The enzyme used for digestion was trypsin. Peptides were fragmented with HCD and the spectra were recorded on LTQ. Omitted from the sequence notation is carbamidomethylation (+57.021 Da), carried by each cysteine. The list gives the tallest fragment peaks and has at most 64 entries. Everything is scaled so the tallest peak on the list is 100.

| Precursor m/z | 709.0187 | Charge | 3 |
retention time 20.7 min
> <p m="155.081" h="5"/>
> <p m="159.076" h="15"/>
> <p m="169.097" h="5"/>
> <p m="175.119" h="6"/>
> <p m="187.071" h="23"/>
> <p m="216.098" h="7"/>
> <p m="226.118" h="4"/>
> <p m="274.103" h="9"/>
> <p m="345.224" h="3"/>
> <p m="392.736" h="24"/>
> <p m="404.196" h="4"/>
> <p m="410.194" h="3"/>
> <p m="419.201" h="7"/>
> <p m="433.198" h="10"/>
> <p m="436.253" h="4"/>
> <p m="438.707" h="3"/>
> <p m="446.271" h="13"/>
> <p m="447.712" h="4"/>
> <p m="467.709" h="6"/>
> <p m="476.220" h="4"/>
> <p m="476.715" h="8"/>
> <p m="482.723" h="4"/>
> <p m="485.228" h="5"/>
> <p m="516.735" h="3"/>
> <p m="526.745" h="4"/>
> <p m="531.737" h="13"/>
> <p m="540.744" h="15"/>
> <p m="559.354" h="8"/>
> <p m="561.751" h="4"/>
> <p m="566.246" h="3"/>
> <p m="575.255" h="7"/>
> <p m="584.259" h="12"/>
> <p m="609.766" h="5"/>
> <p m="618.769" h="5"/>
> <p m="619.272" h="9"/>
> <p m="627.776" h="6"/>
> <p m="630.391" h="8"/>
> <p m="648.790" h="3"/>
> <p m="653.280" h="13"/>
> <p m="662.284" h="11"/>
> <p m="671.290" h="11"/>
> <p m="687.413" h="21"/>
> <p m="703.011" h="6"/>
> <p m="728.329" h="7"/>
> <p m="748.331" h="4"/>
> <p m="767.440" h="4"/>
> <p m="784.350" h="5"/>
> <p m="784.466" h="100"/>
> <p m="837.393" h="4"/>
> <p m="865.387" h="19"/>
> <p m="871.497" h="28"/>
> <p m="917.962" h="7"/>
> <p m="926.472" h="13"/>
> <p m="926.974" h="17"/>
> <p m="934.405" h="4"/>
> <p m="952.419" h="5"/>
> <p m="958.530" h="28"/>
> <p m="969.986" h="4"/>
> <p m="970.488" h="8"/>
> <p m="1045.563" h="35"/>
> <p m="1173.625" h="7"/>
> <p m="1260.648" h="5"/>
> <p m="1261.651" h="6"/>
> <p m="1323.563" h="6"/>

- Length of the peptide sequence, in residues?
  The peptide has 22 residues.

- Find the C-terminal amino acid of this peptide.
  Residue: arginine (R).

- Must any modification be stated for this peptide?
  No reportable modification.

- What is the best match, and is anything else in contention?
  1. DASPGRGSHSQSSSPGALTLGR | confident

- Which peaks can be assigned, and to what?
  155.081 internal PG
159.076 a2
175.119 y1
187.071 b2
216.098 internal SQ
226.118 internal PGA
274.103 b3
345.224 y3
392.736 y8++
433.198 b9++
436.253 y9++
446.271 y4
467.709 b10-H2O++
476.715 b10++
531.737 b11-H2O++
540.744 b11++
559.354 y5
575.255 b12-H2O++
584.259 b12++
618.769 b13-H2O++
627.776 b13++
630.391 y6
662.284 b14-H2O++
671.290 b14++
687.413 y7
703.011 p-H2O+++
728.329 b8
748.331 b16++
767.440 y8-NH3
784.466 y8
837.393 a9
865.387 b9
871.497 y9
917.962 y19-NH3++
926.472 y19++
926.974 y19++ isotope
934.405 b10-H2O
952.419 b10
958.530 y10
969.986 y20++
970.488 y20++ isotope
1045.563 y11
1173.625 y12
1260.648 y13
1261.651 y13 isotope
1323.563 b14-H2O

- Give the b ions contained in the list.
  b2, b3, b8, b9, b10, b11, b12, b13, b14 and b16.

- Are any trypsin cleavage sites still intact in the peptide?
  The chain stayed uncut after R6, which makes 1.